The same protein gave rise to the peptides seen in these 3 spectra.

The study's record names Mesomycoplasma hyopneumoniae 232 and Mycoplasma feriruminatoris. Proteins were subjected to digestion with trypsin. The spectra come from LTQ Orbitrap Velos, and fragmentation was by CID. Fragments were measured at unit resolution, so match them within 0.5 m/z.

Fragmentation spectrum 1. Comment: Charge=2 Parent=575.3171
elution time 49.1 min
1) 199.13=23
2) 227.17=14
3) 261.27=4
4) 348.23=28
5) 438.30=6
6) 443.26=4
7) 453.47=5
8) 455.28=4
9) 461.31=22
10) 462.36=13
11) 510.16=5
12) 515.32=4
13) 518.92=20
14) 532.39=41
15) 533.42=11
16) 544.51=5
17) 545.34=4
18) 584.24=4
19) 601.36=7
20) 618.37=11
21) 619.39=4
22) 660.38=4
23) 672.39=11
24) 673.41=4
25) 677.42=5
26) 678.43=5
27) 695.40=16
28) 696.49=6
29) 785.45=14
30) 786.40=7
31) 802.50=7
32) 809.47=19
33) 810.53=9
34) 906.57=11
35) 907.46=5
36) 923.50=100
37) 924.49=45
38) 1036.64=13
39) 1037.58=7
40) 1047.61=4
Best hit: ILNNYALSNK
Confidence: 99%
Other possibilities: none in contention
Peak annotations: a2 = 199.13, b2 = 227.17, y2 = 261.27, y3 = 348.23, b4-NH3 = 438.30, y4-H2O = 443.26, b4 = 455.28, y4 = 461.31, y5-NH3 = 515.32, y9²⁺ = 518.92, y5 = 532.39, y5+i = 533.42, b5-NH3 = 601.36, b5 = 618.37, b5+i = 619.39, b6-NH3 = 672.39, b6-NH3+i = 673.41, y6-H2O = 677.42, y6-NH3 = 678.43, y6 = 695.40, y6+i = 696.49, b7-NH3 = 785.45, b7-NH3+i = 786.40, b7 = 802.50, y7 = 809.47, y7+i = 810.53, y8-NH3 = 906.57, y8-NH3+i = 907.46, y8 = 923.50, y8+i = 924.49, y9 = 1036.64, y9+i = 1037.58

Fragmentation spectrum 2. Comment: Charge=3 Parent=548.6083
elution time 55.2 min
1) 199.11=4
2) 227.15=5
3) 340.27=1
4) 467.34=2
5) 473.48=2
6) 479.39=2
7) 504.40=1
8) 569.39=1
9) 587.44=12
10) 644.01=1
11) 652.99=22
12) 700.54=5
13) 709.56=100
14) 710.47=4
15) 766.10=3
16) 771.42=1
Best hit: IIIMTDADSDGSHIR
Confidence: 99%
Other possibilities: none in contention
Peak annotations: a2 = 199.11, b2 = 227.15, b3 = 340.27, y13³⁺ = 473.48, y5 = 569.39, y11²⁺ = 587.44, y12²⁺ = 652.99, y13-H2O²⁺ = 700.54, y13²⁺ = 709.56, y14²⁺ = 766.10, y7 = 771.42

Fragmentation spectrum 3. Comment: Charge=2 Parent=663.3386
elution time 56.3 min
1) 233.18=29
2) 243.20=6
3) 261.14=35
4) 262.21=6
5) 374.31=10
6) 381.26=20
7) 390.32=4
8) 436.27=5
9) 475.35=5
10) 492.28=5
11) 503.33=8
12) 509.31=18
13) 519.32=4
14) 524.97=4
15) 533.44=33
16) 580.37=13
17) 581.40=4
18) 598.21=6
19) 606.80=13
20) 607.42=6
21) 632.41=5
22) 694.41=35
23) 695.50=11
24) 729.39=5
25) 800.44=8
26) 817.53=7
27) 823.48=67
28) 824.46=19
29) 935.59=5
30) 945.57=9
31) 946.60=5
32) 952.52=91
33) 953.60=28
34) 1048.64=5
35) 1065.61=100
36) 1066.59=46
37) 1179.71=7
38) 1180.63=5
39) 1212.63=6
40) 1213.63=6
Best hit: IFIEENAQYAK
Confidence: 99%
Other possibilities: none in contention
Peak annotations: a2 = 233.18, b2-H2O = 243.20, b2 = 261.14, b3 = 374.31, y3 = 381.26, a4 = 475.35, y4-NH3 = 492.28, b4 = 503.33, y4 = 509.31, y9²⁺ = 533.44, y5 = 580.37, y5+i = 581.40, y10²⁺ = 606.80, b5 = 632.41, y6 = 694.41, y6+i = 695.50, b6-NH3 = 729.39, b7-NH3 = 800.44, b7 = 817.53, y7 = 823.48, y7+i = 824.46, y8-NH3 = 935.59, b8 = 945.57, b8+i = 946.60, y8 = 952.52, y8+i = 953.60, y9-NH3 = 1048.64, y9 = 1065.61, y9+i = 1066.59, b10 = 1179.71, b10+i = 1180.63, y10 = 1212.63

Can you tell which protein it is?
DNA topoisomerase (ATP-hydrolyzing) (gyrB, Q601D2, Mesomycoplasma hyopneumoniae).

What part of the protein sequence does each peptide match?
ILNNYALSNK (297-306), IIIMTDADSDGSHIR (497-511), IFIEENAQYAK (626-636).

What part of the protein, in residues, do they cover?
6% coverage, from 36 of 639 residues.